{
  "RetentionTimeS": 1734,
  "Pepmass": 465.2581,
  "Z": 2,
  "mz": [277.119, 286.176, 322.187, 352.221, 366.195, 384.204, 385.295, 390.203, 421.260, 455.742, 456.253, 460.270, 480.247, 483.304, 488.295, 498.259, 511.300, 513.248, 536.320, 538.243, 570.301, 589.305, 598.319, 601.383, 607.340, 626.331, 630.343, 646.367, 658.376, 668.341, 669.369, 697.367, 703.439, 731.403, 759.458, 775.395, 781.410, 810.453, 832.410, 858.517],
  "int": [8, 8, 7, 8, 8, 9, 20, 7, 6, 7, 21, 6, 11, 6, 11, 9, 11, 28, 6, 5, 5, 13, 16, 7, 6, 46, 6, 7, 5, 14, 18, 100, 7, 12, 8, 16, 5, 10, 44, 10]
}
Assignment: HVFELALT
Chance of being right: 95%
PTMs: none; Chemical formula: C44H68N10O12; Calculated mass: 928.5018 Da; Error: -0.2 ppm; Bonds covered: 5 of 7; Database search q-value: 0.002; Source protein: Tetratricopeptide repeat protein (MXAN_3218, Q1D7F6); Position in protein: 141-148; Cleavage: one end was not made by the enzyme; Residues whose order the peaks leave open: H1-F3
Matched peaks:
- internal FE, 277.119
- y3-H2O, 286.176
- b3-H2O, 366.195
- b3, 384.204
- internal FEL, 390.203
- p-H2O++, 456.253
- b4, 513.248
- b5, 626.331
- a6, 669.369
- b6, 697.367
- b7, 810.453

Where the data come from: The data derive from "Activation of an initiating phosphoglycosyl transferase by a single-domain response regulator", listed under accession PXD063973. Sample source (organism): Myxococcus xanthus DK 1622. Conditions of this sample: strain: DK1622 background; material: cells. Digestion of the proteins employed trypsin. Mass spectrometer Orbitrap Exploris 480, fragmentation HCD.